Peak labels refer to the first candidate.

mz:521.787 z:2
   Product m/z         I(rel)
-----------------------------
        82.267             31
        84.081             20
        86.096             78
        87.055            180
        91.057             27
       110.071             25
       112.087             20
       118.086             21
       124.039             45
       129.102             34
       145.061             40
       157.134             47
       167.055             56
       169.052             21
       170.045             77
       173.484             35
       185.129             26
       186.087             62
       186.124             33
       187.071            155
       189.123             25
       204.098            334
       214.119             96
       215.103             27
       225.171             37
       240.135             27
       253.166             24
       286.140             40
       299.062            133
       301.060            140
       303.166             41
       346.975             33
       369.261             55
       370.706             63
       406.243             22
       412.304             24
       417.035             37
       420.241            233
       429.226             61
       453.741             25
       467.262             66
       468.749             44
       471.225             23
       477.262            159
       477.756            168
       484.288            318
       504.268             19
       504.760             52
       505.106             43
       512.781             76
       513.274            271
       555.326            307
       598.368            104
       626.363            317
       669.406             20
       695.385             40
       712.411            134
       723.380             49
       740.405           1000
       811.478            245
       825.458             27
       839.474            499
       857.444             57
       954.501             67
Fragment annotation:
204.098 → y2 +NA
303.166 → y3 +V
369.261 → b3 +RLV
484.288 → b4 +D
555.326 → b5 +A
626.363 → b6 +A
740.405 → b7 +N
370.706 → b7^2
839.474 → b8 +V
420.241 → b8^2
477.262 → b9^2 +N
186.087 → y2-H2O
187.071 → y2-NH3
286.140 → y3-NH3
471.225 → y5-NH3
253.166 → b2-NH3
467.262 → b4-NH3
723.380 → b7-NH3
468.749 → b9-NH3^2
598.368 → a6
712.411 → a7
811.478 → a8
512.781 → prec-H2O^2
513.274 → prec-NH3^2
186.124 → internal-NV-CO
214.119 → internal-NV
215.103 → internal-VD
86.096 → immonium L/I
87.055 → immonium N
112.087 → immonium R-NH3
Candidate: RLVDAANVNA (confident)
Molecular formula: C43H75N15O15 | Calculated mass: 1041.5567 Da | Bonds covered: 7 of 9 | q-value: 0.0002 | Protein: Poly [ADP-ribose] polymerase tankyrase-1 (TNKS, O95271) | Location: 200-209 | Order not shown by the fragments: R1-V3

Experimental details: Organism(s): Homo sapiens. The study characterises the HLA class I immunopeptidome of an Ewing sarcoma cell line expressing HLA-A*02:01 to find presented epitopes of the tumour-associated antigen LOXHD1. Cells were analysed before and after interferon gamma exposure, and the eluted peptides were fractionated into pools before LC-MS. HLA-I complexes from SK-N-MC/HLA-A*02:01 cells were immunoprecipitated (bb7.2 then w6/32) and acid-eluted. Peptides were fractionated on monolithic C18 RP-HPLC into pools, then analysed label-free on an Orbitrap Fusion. Conditions of this sample: run type: fraction series; strain: SK-N-MC expressing HLA-A*02:01; material: cells; health: Ewing sarcoma; treatment: interferon gamma; dose: 100 IU/mL; time: 24 h; extract: HLA class I peptides (bb7.2 immunoprecipitation); fraction: 2. Undigested sample; no protease applied. The measurements used Orbitrap Fusion as the mass spectrometer and HCD for fragmentation.